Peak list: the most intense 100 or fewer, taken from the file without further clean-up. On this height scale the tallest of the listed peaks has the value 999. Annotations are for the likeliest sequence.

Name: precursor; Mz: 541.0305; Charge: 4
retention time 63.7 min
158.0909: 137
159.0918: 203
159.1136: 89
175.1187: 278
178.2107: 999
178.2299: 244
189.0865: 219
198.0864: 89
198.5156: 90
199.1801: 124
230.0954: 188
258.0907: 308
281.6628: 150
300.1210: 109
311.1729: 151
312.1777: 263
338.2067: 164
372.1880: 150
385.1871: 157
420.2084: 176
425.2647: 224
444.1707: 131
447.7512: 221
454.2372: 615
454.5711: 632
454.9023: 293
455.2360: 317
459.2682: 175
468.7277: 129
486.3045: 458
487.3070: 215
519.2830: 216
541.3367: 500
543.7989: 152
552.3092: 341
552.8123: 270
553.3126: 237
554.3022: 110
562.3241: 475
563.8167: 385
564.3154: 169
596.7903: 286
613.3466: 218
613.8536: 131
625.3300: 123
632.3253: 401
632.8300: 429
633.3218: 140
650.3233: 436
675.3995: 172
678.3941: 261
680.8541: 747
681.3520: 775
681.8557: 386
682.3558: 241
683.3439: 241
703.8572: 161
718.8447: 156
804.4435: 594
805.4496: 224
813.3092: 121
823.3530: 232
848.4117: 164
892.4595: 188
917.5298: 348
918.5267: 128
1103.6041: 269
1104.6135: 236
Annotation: y1 +R (175.1187) | y2 +H (312.1777) | y3 +L (425.2647) | y4 +H (562.3241) | y4 2+ (281.6628) | y5 +I (675.3995) | y5 2+ (338.2067) | y6 +E (804.4435) | y7 +I (917.5298) | y7 2+ (459.2682) | y8 +W (1103.6041) | y8 2+ (552.3092) | y9 2+ +C[+57.0215] (632.3253) | y10 2+ +P (680.8541) | y10 3+ (454.2372) | y1-NH3 (158.0909) | y8-NH3 2+ (543.7989) | b2-H2O (198.0864) | b3-H2O (311.1729) | b4-NH3 (554.3022) | b5-NH3 (683.3439) | internal PC[+57.0215]-CO (230.0954) | internal PC[+57.0215] (258.0907) | internal K[+114.0429]E (372.1880) | internal PC[+57.0215]W (444.1707) | immonium W (159.0918) | y10 3+ 13C (454.5711) | y10 3+ 13C2 (454.9023) | y10 3+ 13C3 (455.2360) | y8 2+ 13C (552.8123) | y8 2+ 13C2 (553.3126) | y9 2+ 13C (632.8300) | y10 2+ 13C (681.3520) | y10 2+ 13C2 (681.8557) | y10 2+ 13C3 (682.3558) | y6 13C (805.4496) | y7 13C (918.5267) | y8 13C (1104.6135)
Suggested sequence: QSIK[+114.0429]ETPC[+57.0215]WIEIHLHR
Match confidence: very high, 99%
Calculated mass: 2160.0898 Da
Backbone bonds with an ion: 10 of 15
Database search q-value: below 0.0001
Protein: Mothers against decapentaplegic homolog 4 (SMAD4, Q13485)
Position in protein: 516-531
Organism: Homo sapiens
Stretches of unproven order: Q1-T6

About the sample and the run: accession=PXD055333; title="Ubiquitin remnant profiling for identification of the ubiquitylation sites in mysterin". Organism(s): Homo sapiens. Sample conditions: strain: HEK293T; material: cells; genotype: mysterin RZ finger mutant (H4509A) overexpression; extract: K-ε-GG ubiquitin remnant peptide enrichment. The protease here was trypsin. How were the spectra acquired? On Orbitrap Fusion Lumos, using HCD.